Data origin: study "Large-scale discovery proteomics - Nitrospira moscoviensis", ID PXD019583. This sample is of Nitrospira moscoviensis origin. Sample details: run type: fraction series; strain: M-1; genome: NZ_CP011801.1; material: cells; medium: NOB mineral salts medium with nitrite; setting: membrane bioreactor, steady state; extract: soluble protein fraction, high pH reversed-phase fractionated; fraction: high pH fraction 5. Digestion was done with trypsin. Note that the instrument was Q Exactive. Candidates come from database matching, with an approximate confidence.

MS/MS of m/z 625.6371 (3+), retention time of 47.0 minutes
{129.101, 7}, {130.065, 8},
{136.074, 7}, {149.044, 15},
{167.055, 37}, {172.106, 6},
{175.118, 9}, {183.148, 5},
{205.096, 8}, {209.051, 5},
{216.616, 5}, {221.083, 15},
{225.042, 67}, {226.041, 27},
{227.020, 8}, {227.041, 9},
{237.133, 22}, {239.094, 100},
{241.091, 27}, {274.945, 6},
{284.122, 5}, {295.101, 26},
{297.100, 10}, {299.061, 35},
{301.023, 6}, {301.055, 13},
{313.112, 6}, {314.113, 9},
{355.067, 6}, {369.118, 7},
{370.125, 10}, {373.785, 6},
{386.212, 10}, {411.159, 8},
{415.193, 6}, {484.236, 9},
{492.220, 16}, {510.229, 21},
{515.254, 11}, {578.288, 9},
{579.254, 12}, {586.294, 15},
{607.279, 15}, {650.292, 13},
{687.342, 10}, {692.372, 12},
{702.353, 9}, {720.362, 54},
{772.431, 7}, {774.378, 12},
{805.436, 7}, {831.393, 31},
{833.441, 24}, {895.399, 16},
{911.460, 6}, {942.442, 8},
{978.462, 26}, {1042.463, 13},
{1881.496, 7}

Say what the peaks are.
175.118,y1
579.254,y4
650.292,y5
895.399,y8
1042.463,y9
237.133,b2
510.229,b5
607.279,b6
720.362,b7
833.441,b8
386.212,y3-CH4SO
515.254,y4-CH4SO
586.294,y5-CH4SO
687.342,y6-CH4SO
831.393,y8-CH4SO
978.462,y9-CH4SO
492.220,b5-H2O
702.353,b7-H2O
692.372,a7
411.159,internal HTGD

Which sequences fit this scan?
VHTGDPLIFGSTAEQM[Oxidation]R [99%]

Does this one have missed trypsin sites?
No, none.

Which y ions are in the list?
y1, y4, y5, y8 and y9.